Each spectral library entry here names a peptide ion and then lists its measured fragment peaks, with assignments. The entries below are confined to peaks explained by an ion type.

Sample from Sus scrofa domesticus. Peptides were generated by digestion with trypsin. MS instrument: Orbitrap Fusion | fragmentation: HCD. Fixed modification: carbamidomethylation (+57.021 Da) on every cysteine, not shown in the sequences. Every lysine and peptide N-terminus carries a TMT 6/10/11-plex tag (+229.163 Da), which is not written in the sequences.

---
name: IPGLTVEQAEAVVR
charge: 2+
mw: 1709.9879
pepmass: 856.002
MZ: [1368.744,1351.728,1271.693,1214.662,1101.589,1000.539,901.472,810.530,772.431,711.459,644.375,497.328,492.262,444.293,356.229,343.254,315.259,274.188,268.166,257.161,230.170,175.119,158.092,101.071]
rel: [41,2,3,2,4,4,7,3,8,2,2,2,5,7,2,51,45,2,5,3,100,19,3,3]
label: ["y(13)","y(13)-NH3","y(12)","y(11)","y(10)","y(9)","y(8)","b(6)","y(7)","b(5)","y(6)","b(3)","y(9)-NH3²⁺","y(4)","y(3)-NH3","b(1)","a(1)","y(2)","internal PGL","y(2)-NH3","intact tag","y(1)","y(1)-NH3","immonium Q"]
Confidence in the match: 99%

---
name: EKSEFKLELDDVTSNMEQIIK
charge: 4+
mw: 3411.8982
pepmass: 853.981
MZ: [1212.161,1146.135,1111.627,1103.124,1102.627,1061.099,1011.566,990.585,954.055,895.139,859.542,841.530,839.998,808.444,775.478,764.427,741.755,741.419,730.500,719.439,718.936,713.475,712.491,707.738,674.715,636.372,602.442,587.324,560.335,540.310,517.319,503.188,489.359,389.148,376.275,359.212,258.108,240.097,230.170,202.082,104.053]
rel: [12,7,8,7,4,17,51,4,17,5,17,3,14,19,7,17,22,14,28,7,6,13,4,23,68,20,43,4,12,4,3,3,100,3,67,3,4,5,36,4,5]
label: ["b(15)²⁺","b(14)-H2O²⁺","b(13)²⁺","b(13)-H2O²⁺ isotope","b(13)-H2O²⁺","b(12)²⁺","b(11)²⁺","y(6)","b(10)²⁺","b(17)³⁺","y(5)","y(5)-H2O","b(8)²⁺","b(15)³⁺","b(7)²⁺","y(20)⁴⁺","b(13)³⁺ isotope","b(13)³⁺","y(4)","b(6)²⁺ isotope","b(6)²⁺","y(4)-NH3","y(4)-H2O","b(12)³⁺","b(11)³⁺","b(10)³⁺","y(3)","y(8)-H2O²⁺","b(8)³⁺","b(5)²⁺","b(7)³⁺","internal NMEQ","y(2)","internal MEQ","y(1)","b(1)","internal EQ","internal EQ-H2O","intact tag","internal SN","immonium M"]
Confidence in the match: 99%

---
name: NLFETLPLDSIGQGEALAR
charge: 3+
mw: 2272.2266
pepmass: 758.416
MZ: [1326.703,1116.566,1001.537,947.535,929.525,919.545,914.503,834.455,816.441,801.420,733.407,616.344,604.365,457.298,430.277,413.203,344.213,326.171,230.170,175.118,120.081,102.055,101.071]
rel: [7,14,17,30,15,8,9,41,28,73,31,16,20,22,11,9,12,28,100,36,71,9,11]
label: ["y(13)","y(11)","y(10)","b(6)","b(6)-H2O","a(6)","y(9)","b(5)","b(5)-H2O","y(8)","b(4)","y(6)","b(3)","b(2)","y(4)","internal PLDS","b(1)","internal PLD","intact tag","y(1)","immonium F","immonium E","immonium Q"]
Confidence in the match: 99%

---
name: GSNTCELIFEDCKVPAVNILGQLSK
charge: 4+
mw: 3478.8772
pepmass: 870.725
MZ: [1495.690,1247.124,1190.606,1190.104,1140.573,1104.554,1056.526,1006.992,991.469,963.475,878.385,874.555,857.525,850.390,761.470,749.344,744.445,732.390,704.448,686.441,617.359,589.313,576.390,495.291,488.264,463.307,382.208,376.275,343.723,299.170,285.155,268.164,230.169,228.133,227.174,214.118,200.139,199.180,197.128,186.087,169.096,141.102,120.080]
rel: [4,16,8,5,7,15,42,38,33,4,42,24,4,4,69,6,4,6,12,4,5,6,43,11,5,100,23,40,7,3,4,10,49,4,4,5,9,4,5,3,12,6,14]
label: ["b(11)","b(18)²⁺","b(17)²⁺ isotope","b(17)²⁺","b(16)²⁺","b(8)","b(14)²⁺","b(13)²⁺","b(7)","a(7)","b(6)","y(6)","y(6)-NH3","a(6)","y(5)","b(5)","y(5)-NH3","internal DCKV","y(4)","y(4)-H2O","internal CKV","b(4)","y(3)","internal PAVNI","b(3)","y(2)","internal PAVN","y(1)","y(4)-H2O²⁺","internal LGQ","internal AVN","internal VPA","intact tag","internal NI","internal LI","internal VN","internal NI-CO","internal LI-CO","internal VP","internal GQ","internal PA","internal PA-CO","immonium F"]
Confidence in the match: 99%

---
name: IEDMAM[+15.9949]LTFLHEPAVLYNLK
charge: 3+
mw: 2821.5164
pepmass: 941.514
MZ: [1146.705,936.431,879.553,872.441,789.401,766.464,718.362,603.402,587.323,489.360,376.275,343.254,315.259,268.165,230.170,136.075,120.081,110.071,104.053]
rel: [27,7,9,7,19,10,11,15,15,35,100,13,13,11,69,29,45,34,6]
label: ["y(8)","b(6)","y(5)","b(6)-CH4SO","b(5)","y(4)","b(4)","y(3)","b(3)","y(2)","y(1)","b(1)","a(1)","internal PAV","intact tag","immonium Y","immonium F","immonium H","immonium M"]
Confidence in the match: 95%

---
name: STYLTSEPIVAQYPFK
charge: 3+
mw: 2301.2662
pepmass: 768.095
MZ: [1221.656,1011.517,993.502,983.522,982.552,911.521,882.475,864.468,795.447,783.464,694.395,620.396,581.311,523.344,418.248,376.275,310.702,310.213,299.170,230.170,136.076,120.081,102.055]
rel: [7,46,16,9,5,5,14,13,15,21,13,100,22,14,6,51,16,10,6,46,6,7,5]
label: ["b(9)","b(7)","b(7)-H2O","a(7)","y(6)","y(5)","b(6)","b(6)-H2O","b(5)","y(4)","b(4)","y(3)","b(3)","y(2)","b(2)","y(1)","y(3)²⁺","internal PIV","internal VAQ","intact tag","immonium Y","immonium F","immonium E"]
Confidence in the match: 99%